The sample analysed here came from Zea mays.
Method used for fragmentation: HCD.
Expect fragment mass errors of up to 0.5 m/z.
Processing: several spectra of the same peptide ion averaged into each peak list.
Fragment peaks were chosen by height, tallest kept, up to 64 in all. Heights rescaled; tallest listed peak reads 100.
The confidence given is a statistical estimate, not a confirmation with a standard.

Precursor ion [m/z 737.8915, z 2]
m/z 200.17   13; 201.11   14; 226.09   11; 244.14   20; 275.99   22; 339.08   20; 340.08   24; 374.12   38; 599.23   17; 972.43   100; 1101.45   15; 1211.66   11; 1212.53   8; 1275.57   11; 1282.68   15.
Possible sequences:
* KAGM[Oxidation]VPLQMELGGK - 60%
Annotated peaks: b2 200.17, y3-NH3 244.14, y4 374.12, b11-NH3²⁺ or b11-H2O²⁺ 599.23, y9 972.43, b10 1101.45, y12 1275.57